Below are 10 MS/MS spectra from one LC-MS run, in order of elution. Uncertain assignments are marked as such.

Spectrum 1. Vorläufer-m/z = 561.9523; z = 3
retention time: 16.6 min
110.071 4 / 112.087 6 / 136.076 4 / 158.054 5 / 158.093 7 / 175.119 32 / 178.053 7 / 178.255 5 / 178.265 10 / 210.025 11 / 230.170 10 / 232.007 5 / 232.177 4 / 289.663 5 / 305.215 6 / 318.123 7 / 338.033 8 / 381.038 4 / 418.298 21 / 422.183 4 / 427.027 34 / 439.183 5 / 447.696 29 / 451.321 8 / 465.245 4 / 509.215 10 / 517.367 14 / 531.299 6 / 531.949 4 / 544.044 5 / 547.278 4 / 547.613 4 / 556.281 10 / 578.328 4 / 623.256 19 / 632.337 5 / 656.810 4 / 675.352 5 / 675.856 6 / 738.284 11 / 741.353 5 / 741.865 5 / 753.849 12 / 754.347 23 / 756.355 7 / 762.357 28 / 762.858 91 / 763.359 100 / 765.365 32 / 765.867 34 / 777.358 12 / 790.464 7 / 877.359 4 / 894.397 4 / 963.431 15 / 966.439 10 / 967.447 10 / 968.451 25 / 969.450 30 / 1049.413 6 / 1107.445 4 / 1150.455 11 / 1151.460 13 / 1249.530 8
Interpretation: (tmtpro)-LVTGDRN(deam)NSSC(cam)R
Confidence: 99%
Mass error: +1.2 ppm | Backbone bonds with an ion: 9 of 11 | Residues whose order the peaks leave open: T3-D5
Marked peaks:
112.087 Imm-R-NH3
158.093 y1-NH3
175.119 y1
305.215 cleaved tag
318.123 y2-NH3
418.298 b1
422.183 y3
439.183 y7-NH3++
447.696 y7++
509.215 y4
517.367 b2
531.299 b7++
556.281 parent-NH3+++
623.256 y5
675.352 b10++
675.856 b10++ isotope
738.284 y6
790.464 b5
877.359 y7-NH3
1049.413 y9-NH3
1150.455 y10-NH3
1151.460 y10-NH3 isotope
1249.530 y11-NH3

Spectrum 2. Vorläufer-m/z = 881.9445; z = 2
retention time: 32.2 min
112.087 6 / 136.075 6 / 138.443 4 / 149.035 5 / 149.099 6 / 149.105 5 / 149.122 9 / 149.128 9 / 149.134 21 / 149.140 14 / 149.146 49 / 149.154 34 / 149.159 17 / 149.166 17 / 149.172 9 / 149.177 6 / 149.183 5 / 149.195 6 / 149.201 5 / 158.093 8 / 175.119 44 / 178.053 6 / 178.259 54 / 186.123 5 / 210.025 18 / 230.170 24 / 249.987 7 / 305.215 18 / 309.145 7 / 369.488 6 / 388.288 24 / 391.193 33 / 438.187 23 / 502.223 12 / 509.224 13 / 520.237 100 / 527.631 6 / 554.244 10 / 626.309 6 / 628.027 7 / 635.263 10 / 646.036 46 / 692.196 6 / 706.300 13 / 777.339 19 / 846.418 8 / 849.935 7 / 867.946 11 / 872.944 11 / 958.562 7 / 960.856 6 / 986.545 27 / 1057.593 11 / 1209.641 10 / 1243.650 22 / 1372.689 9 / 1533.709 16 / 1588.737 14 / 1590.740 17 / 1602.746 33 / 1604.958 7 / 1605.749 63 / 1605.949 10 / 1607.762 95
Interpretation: APSPEK(tmtpro)AEEESER
Confidence: 50%
Marked peaks:
112.087 Imm-R-NH3
158.093 y1-NH3
175.119 y1
305.215 cleaved tag
391.193 y3
502.223 y4-H2O
520.237 y4
846.418 y12++
872.944 parent-H2O++
1243.650 b9
1372.689 b10

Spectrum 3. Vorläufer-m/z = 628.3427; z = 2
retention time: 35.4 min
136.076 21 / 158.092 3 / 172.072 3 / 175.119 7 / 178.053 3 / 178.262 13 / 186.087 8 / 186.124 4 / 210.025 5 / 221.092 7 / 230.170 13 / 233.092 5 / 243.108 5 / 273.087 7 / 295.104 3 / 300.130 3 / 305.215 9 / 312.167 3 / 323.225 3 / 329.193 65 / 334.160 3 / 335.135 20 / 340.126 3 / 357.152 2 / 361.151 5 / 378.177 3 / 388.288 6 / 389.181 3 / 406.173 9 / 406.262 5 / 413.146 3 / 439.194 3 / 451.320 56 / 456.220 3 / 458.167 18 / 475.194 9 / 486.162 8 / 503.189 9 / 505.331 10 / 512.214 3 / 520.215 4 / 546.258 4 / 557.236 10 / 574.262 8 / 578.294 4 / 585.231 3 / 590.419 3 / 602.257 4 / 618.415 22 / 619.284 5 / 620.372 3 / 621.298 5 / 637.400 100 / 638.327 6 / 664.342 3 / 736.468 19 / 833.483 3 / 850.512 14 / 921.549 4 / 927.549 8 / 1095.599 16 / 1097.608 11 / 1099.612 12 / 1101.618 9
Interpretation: YGNANVWK(tmtpro)
Confidence: 99%
Mass error: +2.1 ppm | Backbone bonds with an ion: 6 of 7 | Residues whose order the peaks leave open: Y1-G2
Marked peaks:
136.076 Imm-Y
158.092 int. NA-CO
172.072 int. GN
186.087 int. NA
221.092 b2
243.108 int. GNA
300.130 int. NAN
305.215 cleaved tag
335.135 b3
357.152 int. GNAN
378.177 a4
406.173 b4
451.320 y1
503.189 b5-NH3
520.215 b5
602.257 b6-NH3
619.284 b6
620.372 y2-NH3
637.400 y2
736.468 y3
833.483 y4-NH3
850.512 y4
921.549 y5

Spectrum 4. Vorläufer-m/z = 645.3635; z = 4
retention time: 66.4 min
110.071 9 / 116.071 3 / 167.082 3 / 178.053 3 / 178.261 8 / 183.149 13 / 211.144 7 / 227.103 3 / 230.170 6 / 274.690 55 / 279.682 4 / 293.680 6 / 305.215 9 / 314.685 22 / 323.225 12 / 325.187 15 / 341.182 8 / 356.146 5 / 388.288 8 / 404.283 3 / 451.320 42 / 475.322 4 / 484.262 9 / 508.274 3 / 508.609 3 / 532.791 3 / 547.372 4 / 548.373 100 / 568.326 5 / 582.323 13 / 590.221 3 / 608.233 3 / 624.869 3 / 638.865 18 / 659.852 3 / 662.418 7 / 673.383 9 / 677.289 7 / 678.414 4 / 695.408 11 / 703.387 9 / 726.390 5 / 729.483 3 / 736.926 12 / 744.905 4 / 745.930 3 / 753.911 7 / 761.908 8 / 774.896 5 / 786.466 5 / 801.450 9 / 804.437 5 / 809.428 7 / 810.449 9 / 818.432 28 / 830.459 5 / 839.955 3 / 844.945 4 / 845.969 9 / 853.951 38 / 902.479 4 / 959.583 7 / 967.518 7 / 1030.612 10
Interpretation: (tmtpro)-VAPEEHPDLLTEAPLNPK(tmtpro)
Confidence: 75%
Marked peaks:
110.071 Imm-H
183.149 int. PL-CO
211.144 int. PL
227.103 int. PE
274.690 y2++
305.215 cleaved tag
325.187 int. PLN
356.146 int. PEE
404.283 b1
451.320 y1
475.322 b2
484.262 b6++
532.791 b7++
548.373 y2
662.418 y3
703.387 b10++
744.905 b11-H2O++
753.911 b11++
809.428 b12-H2O++
818.432 b12++
830.459 b5
844.945 b13-H2O++
853.951 b13++
902.479 b14++
967.518 b6

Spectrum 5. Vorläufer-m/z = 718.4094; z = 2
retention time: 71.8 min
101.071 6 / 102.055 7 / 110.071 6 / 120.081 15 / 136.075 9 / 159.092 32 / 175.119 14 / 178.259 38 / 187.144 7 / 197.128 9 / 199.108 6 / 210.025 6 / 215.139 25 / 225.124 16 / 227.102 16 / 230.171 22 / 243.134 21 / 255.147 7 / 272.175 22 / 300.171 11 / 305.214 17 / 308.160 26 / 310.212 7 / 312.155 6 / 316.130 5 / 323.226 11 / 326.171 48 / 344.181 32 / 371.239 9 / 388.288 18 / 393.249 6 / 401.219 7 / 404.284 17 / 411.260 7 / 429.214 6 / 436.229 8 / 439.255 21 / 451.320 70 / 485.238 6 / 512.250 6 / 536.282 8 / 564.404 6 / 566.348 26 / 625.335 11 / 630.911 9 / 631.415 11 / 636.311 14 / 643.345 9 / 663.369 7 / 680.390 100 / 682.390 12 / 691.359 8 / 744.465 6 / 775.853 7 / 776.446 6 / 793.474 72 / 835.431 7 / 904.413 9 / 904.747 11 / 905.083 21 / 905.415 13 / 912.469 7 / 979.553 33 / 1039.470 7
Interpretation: ELTLWINDK(tmtpro)
Confidence: 99%
Mass error: -0.1 ppm | Backbone bonds with an ion: 7 of 8 | Residues whose order the peaks leave open: E1-L2
Marked peaks:
102.055 a1
159.092 Imm-W
215.139 a2
225.124 b2-H2O
243.134 b2
272.175 int. LW-CO
300.171 int. LW
305.214 cleaved tag
326.171 b3-H2O
344.181 b3
401.219 int. TLW
439.255 b4-H2O
451.320 y1
566.348 y2
625.335 b5-H2O
643.345 b5
663.369 y3-NH3
680.390 y3
776.446 y4-NH3
793.474 y4
979.553 y5

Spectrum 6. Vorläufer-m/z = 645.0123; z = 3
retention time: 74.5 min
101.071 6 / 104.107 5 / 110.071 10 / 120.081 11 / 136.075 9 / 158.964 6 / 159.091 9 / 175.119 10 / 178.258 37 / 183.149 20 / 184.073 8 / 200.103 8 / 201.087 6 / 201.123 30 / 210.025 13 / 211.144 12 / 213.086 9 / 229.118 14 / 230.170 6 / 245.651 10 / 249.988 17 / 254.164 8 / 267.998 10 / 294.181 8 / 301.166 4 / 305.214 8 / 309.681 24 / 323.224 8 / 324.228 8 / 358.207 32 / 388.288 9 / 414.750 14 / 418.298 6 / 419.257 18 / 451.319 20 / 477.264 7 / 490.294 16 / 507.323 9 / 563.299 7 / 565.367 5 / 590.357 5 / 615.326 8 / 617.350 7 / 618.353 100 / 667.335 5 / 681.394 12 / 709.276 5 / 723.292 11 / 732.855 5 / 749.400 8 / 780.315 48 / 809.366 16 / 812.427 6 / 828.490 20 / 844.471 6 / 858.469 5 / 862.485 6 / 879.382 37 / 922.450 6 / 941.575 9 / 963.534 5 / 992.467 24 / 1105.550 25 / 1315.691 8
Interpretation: (tmtpro)-NAQPLLLVGPEQEQA + a sodium ion in place of a proton (+21.982 Da) (site open)
Confidence: 90%
Marked peaks:
101.071 Imm-Q
200.103 y2-H2O
201.087 y2-NH3
305.214 cleaved tag
324.228 int. PLL
419.257 b1
490.294 b2
590.357 a3
618.353 b3
723.292 y6
780.315 y7
828.490 b5
879.382 y8
941.575 b6
992.467 y9
1105.550 y10
1315.691 y12

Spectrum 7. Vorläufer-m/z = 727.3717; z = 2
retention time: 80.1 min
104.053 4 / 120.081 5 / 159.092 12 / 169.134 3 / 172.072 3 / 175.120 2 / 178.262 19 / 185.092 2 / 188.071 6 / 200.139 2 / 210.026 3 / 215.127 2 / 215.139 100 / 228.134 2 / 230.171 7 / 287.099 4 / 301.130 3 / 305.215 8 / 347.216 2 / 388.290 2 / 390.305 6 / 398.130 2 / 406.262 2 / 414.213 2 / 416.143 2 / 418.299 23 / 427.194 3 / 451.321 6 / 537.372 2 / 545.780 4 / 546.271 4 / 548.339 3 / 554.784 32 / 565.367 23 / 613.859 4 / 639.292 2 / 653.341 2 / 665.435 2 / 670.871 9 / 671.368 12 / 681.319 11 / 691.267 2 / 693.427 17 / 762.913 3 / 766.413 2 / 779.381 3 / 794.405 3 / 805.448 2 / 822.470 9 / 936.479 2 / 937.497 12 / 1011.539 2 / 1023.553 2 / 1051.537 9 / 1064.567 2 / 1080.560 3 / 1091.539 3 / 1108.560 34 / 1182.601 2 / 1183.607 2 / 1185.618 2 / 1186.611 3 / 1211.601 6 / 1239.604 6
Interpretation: (tmtpro)-LFQEDNGMPV
Confidence: 99%
Mass error: +3.1 ppm | Backbone bonds with an ion: 8 of 9 | Residues whose order the peaks leave open: P9-V10
Marked peaks:
104.053 Imm-M
120.081 Imm-F
172.072 int. NG
215.139 y2
287.099 int. DNG
305.215 cleaved tag
390.305 a1
416.143 int. EDNG
418.299 b1
537.372 a2
565.367 b2
665.435 a3
693.427 b3
805.448 b4-NH3
822.470 b4
937.497 b5
1051.537 b6
1080.560 a7
1091.539 b7-NH3
1108.560 b7
1211.601 a8
1239.604 b8

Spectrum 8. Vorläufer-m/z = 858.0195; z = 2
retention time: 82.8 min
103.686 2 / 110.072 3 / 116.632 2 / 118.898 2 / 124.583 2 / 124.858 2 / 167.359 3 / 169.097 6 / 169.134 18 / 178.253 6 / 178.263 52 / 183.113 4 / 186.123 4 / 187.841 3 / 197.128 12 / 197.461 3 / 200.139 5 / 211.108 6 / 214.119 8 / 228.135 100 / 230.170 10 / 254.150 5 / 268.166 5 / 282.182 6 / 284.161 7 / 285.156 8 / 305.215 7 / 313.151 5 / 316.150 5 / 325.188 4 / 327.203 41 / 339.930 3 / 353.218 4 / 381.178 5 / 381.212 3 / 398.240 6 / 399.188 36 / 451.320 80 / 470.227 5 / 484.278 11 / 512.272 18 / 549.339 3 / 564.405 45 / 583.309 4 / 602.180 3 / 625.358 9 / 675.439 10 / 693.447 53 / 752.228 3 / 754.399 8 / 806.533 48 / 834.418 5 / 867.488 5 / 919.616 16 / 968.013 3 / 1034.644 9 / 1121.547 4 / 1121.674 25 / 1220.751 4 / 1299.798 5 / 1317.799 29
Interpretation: LNVAPVSDIIEIK(tmtpro)
Confidence: 99%
Mass error: +2.5 ppm | Backbone bonds with an ion: 11 of 12 | Residues whose order the peaks leave open: L1-N2
Marked peaks:
169.097 int. AP
169.134 int. PV-CO
186.123 int. NV-CO
197.128 int. PV
200.139 a2
211.108 b2-NH3
214.119 int. NV
228.135 b2
268.166 int. VAP
284.161 int. PVS
285.156 int. NVA
305.215 cleaved tag
316.150 int. SDI
327.203 b3
381.212 b4-NH3
398.240 b4
399.188 int. PVSD
451.320 y1
512.272 int. PVSDI
564.405 y2
625.358 int. PVSDII
675.439 y3-H2O
693.447 y3
806.533 y4
919.616 y5
1034.644 y6
1121.674 y7
1220.751 y8
1299.798 y9-H2O
1317.799 y9

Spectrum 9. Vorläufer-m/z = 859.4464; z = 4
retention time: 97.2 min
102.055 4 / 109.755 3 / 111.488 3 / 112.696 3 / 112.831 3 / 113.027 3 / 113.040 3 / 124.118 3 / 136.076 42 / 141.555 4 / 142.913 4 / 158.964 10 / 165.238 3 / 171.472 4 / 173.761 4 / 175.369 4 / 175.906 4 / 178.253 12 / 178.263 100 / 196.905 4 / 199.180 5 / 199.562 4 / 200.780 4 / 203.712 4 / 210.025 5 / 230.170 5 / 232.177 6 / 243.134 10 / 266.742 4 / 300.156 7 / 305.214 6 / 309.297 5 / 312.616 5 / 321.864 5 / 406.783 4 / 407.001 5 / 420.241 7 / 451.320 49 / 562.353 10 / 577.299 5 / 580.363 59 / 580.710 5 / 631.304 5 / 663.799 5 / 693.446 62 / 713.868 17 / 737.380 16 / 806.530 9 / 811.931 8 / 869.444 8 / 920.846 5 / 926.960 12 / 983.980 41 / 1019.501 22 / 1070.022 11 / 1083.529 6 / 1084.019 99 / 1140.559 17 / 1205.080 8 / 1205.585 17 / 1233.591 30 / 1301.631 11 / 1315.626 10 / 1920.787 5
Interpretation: (tmtpro)-DSMVLTW(diox)TRPVDDGGAEIEGYILEK(tmtpro)
Confidence: 80%
Marked peaks:
102.055 Imm-E
136.076 Imm-Y
243.134 int. EI
300.156 int. IEG
305.214 cleaved tag
420.241 b1
451.320 y1
562.353 y2-H2O
580.363 y2
693.446 y3
713.868 b9++
737.380 b4
806.530 y4
811.931 b11++
869.444 b12++
926.960 b13++
983.980 b15++
1019.501 b16++
1084.019 b17++
1140.559 b18++
1205.080 b19++
1205.585 b19++ isotope
1233.591 b20++

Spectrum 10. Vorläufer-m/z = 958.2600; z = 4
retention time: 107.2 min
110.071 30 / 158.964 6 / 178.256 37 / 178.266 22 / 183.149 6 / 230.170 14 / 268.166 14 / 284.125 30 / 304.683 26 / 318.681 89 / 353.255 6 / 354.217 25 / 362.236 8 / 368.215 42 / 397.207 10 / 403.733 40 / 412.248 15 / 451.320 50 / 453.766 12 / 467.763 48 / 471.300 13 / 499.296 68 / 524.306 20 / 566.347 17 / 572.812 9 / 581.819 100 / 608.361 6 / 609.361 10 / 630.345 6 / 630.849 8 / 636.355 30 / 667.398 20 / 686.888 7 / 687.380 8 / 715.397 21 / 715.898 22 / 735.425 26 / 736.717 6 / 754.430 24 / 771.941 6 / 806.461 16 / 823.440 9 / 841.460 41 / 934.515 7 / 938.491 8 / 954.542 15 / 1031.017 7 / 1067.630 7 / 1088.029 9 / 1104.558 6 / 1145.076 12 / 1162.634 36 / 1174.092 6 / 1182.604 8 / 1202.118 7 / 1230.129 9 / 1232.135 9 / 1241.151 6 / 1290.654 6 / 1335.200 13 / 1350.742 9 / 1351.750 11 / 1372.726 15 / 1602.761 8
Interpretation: (tmtpro)-GHHVAQLDPLGILDADLDSSVPADIISSTDK(tmtpro) with a sodium ion in place of a proton (+21.982 Da) (unlocalised)
Confidence: 90%
Marked peaks:
110.071 Imm-H
268.166 int. PLG
284.125 int. PAD
318.681 b3++
362.236 b1
368.215 b4++
397.207 int. PADI
403.733 b5++
451.320 y1
467.763 b6++
471.300 a2
499.296 b2
524.306 b7++
566.347 y2
572.812 b8-H2O++
581.819 b8++
608.361 a3
609.361 int. PLGILD
630.345 b9++
630.849 b9++ isotope
636.355 b3
667.398 y3
686.888 b10++
715.397 b11++
715.898 b11++ isotope
735.425 b4
754.430 y4
771.941 b12++
806.461 b5
841.460 y5
934.515 b6
954.542 y6
1067.630 y7
1088.029 y18++
1162.634 b8
1182.604 b20-NH3++
1232.135 b21-NH3++
1350.742 y10
1351.750 y10 isotope

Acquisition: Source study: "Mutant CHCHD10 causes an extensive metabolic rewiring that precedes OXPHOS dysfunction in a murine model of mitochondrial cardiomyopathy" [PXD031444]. Taxonomy: Mus musculus. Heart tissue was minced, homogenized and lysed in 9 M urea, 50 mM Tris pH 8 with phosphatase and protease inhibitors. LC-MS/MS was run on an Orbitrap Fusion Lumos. Recorded for this sample: material: heart. Proteolysis: trypsin. For these measurements the instrument was Orbitrap Fusion Lumos and fragmentation was done by HCD.